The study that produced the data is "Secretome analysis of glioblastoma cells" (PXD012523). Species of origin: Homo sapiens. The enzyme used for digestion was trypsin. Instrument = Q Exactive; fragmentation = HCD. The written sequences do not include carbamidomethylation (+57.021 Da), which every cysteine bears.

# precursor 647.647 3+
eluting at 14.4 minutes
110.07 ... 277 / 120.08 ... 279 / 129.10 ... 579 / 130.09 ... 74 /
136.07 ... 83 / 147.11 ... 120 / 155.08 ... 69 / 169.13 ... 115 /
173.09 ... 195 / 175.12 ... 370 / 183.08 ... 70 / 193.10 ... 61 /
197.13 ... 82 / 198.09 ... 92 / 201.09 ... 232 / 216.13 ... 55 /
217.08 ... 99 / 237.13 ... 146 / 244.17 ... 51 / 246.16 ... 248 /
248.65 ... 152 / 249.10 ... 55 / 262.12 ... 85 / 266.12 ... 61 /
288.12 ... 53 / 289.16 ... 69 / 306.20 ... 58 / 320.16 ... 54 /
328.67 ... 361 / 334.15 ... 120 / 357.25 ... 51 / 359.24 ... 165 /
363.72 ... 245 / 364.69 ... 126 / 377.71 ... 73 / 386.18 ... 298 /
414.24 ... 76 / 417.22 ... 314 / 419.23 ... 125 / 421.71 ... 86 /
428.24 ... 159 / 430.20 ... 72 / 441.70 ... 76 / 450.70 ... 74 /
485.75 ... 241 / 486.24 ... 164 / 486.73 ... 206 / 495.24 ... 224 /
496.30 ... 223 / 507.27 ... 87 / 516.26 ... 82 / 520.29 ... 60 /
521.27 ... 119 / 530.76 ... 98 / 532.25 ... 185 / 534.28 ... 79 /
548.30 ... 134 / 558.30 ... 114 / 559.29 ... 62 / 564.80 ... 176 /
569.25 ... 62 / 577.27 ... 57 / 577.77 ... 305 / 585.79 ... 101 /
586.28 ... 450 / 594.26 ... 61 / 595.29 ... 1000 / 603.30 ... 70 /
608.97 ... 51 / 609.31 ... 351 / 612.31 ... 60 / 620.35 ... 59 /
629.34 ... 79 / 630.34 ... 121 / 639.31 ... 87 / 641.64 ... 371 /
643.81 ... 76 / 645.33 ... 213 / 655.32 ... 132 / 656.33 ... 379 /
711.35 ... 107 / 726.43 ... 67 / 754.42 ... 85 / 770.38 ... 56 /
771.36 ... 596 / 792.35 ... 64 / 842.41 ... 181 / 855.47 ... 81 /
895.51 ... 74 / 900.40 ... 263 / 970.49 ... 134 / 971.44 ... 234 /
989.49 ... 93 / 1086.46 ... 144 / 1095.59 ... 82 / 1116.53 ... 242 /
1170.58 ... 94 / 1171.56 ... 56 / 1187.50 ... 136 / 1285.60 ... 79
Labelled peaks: H immonium = 110.07; y1 = 175.12; y2 = 246.16; y4(2+) = 248.65; internal TDA = 288.12; y5-NH3(2+) = 320.16; y5(2+) = 328.67; y3 = 359.24; b7(2+) = 377.71; y6(2+) = 386.18; b8-H2O(2+) = 419.23; b8(2+) = 428.24; b4 = 430.20; y7-H2O(2+) = 441.70; y7(2+) = 450.70; b9(2+) = 485.75; y4 = 496.30; b10(2+) = 521.27; b5 = 558.30; b11-NH3(2+) = 577.27; b11(2+) = 585.79; y10(2+) = 594.26; y16(3+) = 609.31; y5-NH3 = 639.31; prec-H2O(3+) = 641.64; y5 = 656.33; a7 = 726.43; b7 = 754.42; y6 = 771.36; b8 = 855.47; y7 = 900.40; b9 = 970.49; y8 = 971.44; y9 = 1086.46; b11 = 1170.58; y10 = 1187.50; b12 = 1285.60
Best hit: DGTRKPVTDAEN[Deamidated]CHLAR
Confidence: high
Other possibilities: n/a
Chemical formula: C78H129N27O29S | Theoretical neutral mass: 1939.9170 Da | Explained intensity: 42% | Cleavages seen: 13 of 16 | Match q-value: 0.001 | From protein: Serotransferrin (TF, Q29443) | Protein's organism: Bos taurus | Observed mass: 1939.919 Da | Order not shown by the fragments: G2-R4, P6-V7